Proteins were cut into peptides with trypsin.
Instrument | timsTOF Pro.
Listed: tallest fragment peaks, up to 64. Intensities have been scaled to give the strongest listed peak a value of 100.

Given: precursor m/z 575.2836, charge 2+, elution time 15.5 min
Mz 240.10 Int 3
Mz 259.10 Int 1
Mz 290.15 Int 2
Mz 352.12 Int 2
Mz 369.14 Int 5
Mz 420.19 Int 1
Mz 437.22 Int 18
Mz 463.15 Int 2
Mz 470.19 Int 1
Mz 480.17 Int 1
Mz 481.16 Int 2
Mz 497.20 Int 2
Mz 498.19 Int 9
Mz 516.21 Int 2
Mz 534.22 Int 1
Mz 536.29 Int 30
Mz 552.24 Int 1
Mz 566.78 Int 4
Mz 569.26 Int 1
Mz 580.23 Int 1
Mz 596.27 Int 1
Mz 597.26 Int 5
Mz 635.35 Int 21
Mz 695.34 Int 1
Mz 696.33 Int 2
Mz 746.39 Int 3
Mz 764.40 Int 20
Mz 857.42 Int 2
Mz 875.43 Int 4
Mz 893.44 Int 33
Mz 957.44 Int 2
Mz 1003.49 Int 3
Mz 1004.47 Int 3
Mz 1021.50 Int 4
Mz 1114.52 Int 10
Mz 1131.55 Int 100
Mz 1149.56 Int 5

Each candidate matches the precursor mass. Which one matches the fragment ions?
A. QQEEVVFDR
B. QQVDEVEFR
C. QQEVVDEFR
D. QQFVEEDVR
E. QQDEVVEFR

Candidate A, QQEEVVFDR. Matched b and y ion counts: 7 for A, 2 for B, 3 for C, 2 for D and 2 for E.

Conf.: 0.99
Assignments:
b2-NH3: 240.10
internal-EE: 259.10
y2: 290.15
b3-NH3: 369.14
y3-NH3: 420.19
y3: 437.22
b4-H2O: 497.20
b4-NH3: 498.19
y4: 536.29
b5-H2O: 596.27
b5-NH3: 597.26
y5: 635.35
b6-H2O: 695.34
b6-NH3: 696.33
y6-H2O: 746.39
y6: 764.40
y7-H2O: 875.43
y7: 893.44
b8-H2O: 957.44
y8-H2O: 1003.49
y8-NH3: 1004.47
y8: 1021.50
precursor: 1149.56